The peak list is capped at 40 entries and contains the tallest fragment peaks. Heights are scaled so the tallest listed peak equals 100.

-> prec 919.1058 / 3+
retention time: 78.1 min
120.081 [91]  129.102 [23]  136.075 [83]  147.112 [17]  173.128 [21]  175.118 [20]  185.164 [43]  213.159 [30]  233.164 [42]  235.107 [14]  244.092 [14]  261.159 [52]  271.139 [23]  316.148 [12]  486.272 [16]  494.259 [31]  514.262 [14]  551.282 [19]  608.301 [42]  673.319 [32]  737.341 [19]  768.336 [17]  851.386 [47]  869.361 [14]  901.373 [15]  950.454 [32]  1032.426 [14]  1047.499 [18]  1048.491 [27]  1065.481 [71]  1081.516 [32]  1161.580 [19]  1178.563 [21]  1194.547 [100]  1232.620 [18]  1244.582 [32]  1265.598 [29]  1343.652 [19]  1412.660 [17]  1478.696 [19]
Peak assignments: 147.112 -> y1 +K, 494.259 -> y4 +PSY, 551.282 -> y5 +G, 608.301 -> y6 +G, 737.341 -> y7 +E, 851.386 -> y8 +N, 950.454 -> y9 +V, 1065.481 -> y10 +D, 1178.563 -> y11 +I, 1265.598 -> y12 +S, 1412.660 -> y13 +F, 213.159 -> b2 +VL, 1081.516 -> b9, 1244.582 -> b10 +Y, 1343.652 -> b11 +V, 129.102 -> y1-H2O, 185.164 -> a2, 235.107 -> internal-FS, 244.092 -> internal-NE, 316.148 -> internal-SID, 120.081 -> immonium F, 136.075 -> immonium Y
Proposed peptide: VLYEGKEFDYVFSIDVNEGGPSYK
ID confidence: secure, 99%
Modifications: none
Calculated mass: 2754.3065 Da
Explained intensity: 61%
Source protein: Phospholipase A-2-activating protein (Plaa, P27612)
Position in protein: 394-417
Protein's organism: Mus musculus
Measured neutral mass: 2754.296 Da
Residues whose order the peaks leave open: V1-L2, Y3-D9, P21-Y23

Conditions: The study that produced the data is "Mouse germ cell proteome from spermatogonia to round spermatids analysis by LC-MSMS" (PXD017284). The biological material was derived from Mus musculus. The sample: material: male germ cells; fraction: fraction 2. Enzyme used for proteolysis: trypsin. Acquisition: HCD on Q Exactive HF.